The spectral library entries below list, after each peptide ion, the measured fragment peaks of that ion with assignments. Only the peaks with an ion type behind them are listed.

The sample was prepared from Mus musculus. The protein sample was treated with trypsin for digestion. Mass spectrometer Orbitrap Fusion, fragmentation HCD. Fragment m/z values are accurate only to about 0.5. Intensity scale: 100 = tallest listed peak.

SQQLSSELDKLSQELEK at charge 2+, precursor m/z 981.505
129.1 37 y1-H2O
147.1 28 y1
216.1 68 b2
258.2 28 y2-H2O
276.2 28 y2
327.2 18 b3-NH3
344.2 100 b3
389.2 29 y3
429.3 12 a4
440.2 13 b4-NH3
457.2 39 b4
458.2 13 b4 isotope
518.3 21 y4
519.3 9 y4 isotope
527.3 10 b5-NH3
544.3 15 b5
628.4 11 y5-H2O
629.4 14 y5-NH3
646.4 15 y5
710.0 14 y12++
733.4 40 y6
742.3 21 b7-H2O
753.4 18 y13++
810.3 39 y14++
846.5 32 y7
873.8 49 y15++
972.9 54 precursor-H2O++
974.6 38 y8
1089.6 34 y9
1090.6 25 y9 isotope
1202.7 35 y10
1203.7 23 y10 isotope
1229.7 24 b11
1230.6 19 b11 isotope
1331.7 17 y11
1332.7 14 y11 isotope
1418.8 27 y12
1419.8 21 y12 isotope
1488.7 4 y13-NH3
1505.8 20 y13
1506.8 13 y13 isotope
1573.7 1 b14
1618.9 4 y14
1730.0 1 y15-NH3
1747.0 3 y15
Conf.: 99%

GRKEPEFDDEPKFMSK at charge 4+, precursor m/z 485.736
129.2 100 y1-H2O
147.2 48 y1
214.2 22 b2
234.1 30 y2
366.5 27 y9+++
369.3 51 y6++
471.3 45 b4
480.5 34 b8++
512.3 35 y4
538.1 50 b9++
737.4 18 y6
848.5 8 y7-H2O
959.5 4 b8
1074.5 5 b9
1075.5 4 b9 isotope
1078.6 3 y9-H2O
1096.6 4 y9
1203.6 4 b10
Conf.: 99%